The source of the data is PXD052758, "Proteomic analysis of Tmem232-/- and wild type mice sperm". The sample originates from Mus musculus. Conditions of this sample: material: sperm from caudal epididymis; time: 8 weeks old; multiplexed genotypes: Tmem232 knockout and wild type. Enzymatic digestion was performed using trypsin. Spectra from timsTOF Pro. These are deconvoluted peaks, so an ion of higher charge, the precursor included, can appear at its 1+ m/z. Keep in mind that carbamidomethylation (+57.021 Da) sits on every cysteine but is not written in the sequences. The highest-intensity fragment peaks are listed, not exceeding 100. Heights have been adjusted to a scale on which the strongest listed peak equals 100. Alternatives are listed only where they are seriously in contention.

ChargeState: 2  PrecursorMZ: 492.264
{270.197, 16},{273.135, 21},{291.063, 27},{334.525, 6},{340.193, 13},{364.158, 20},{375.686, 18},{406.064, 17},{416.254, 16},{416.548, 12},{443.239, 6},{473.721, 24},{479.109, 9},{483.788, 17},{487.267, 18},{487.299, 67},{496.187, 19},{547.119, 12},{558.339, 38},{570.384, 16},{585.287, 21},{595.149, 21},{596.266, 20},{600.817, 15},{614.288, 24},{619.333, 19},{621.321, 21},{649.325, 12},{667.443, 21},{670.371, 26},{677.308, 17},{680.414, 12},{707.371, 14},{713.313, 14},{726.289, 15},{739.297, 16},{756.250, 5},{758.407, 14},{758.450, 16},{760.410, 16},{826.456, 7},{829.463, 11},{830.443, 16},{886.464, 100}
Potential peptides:
1. PGAEAAAQLR, probability 99%
Modifications: none
Chemical formula: C41H70N14O14
Matched intensity: 28%
Backbone bonds with an ion: 6 of 9
Peptide ends: one end was not made by the enzyme
Residues the ladder does not order: E4-A5, Q8-R10
Labelled peaks: 886.464 = y9, 487.299 = y4, 558.339 = y5, 416.254 = y3, 758.407 = y7, 829.463 = y8